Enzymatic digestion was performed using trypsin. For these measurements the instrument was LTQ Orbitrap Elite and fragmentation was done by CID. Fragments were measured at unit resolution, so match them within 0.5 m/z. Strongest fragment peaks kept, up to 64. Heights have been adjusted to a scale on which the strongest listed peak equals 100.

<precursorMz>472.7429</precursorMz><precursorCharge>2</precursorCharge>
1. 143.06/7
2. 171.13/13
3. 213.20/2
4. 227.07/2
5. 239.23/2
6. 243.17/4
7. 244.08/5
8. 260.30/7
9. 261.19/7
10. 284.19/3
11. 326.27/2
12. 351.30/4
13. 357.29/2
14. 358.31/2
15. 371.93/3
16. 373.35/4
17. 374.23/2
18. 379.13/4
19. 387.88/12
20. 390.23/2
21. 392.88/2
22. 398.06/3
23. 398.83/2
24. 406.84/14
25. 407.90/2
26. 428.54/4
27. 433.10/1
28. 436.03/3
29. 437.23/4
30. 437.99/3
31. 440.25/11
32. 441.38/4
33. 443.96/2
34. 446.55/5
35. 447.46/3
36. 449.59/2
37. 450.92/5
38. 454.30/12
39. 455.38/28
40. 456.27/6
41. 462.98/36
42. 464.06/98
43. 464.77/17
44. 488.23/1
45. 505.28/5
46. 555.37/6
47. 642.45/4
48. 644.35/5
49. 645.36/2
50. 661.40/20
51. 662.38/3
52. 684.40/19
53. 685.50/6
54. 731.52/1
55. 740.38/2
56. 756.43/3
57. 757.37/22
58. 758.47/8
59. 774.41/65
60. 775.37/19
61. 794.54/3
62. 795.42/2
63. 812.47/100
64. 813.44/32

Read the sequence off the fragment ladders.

The neutral mass is 943.471 Da for the 2+ precursor at m/z 472.7429.

The y series goes from the C-terminus, and its starting value is water plus a proton (19.018):
y2 261.19: +242.17 = a gap (could be E + L/I, or K/Q + N, in either order)
y3 390.23: +129.04 = E
y4 505.28: +115.05 = D
y5 661.40: +156.12 = R
y6 774.41: +113.01 = L/I
Whole peptide (MH+) minus the last y ion: 170.07 = a gap (could be A + V, or G + L/I, in either order)

In the b series, reading runs from the N-terminus and begins at a proton (1.007):
b2 171.13: +170.12 = a gap (could be A + V, or G + L/I, in either order)
b3 284.19: +113.06 = L/I
b4 440.25: +156.06 = R
b5 555.37: +115.12 = D
b6 684.40: +129.03 = E
b7 812.47: +128.07 = K/Q
The gap from the last b ion to the whole peptide (MH+, less water) is 114.00, which corresponds to N

Reading, N- to C-terminus: [170.12]LRDE(K/Q)N (unresolved stretches are given as masses). L is written for L/I.

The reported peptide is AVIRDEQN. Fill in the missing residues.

AV accounts for the 170.12 gap (calc. 170.106).
Whole peptide: calculated 943.472 Da, measured 943.471.

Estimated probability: 99%
Marked peaks:
143.06  a2
171.13  b2
243.17  y2-H2O
244.08  y2-NH3
261.19  y2
284.19  b3
387.88  y6^2
390.23  y3
406.84  b7^2
437.23  y7^2
440.25  b4
441.38  b4 13C
464.06  prec-H2O^2
505.28  y4
555.37  b5
644.35  y5-NH3
645.36  y5-NH3 13C
661.40  y5
662.38  y5 13C
684.40  b6
685.50  b6 13C
756.43  y6-H2O
757.37  y6-NH3
758.47  y6-NH3 13C
774.41  y6
775.37  y6 13C
794.54  b7-H2O
812.47  b7
813.44  b7 13C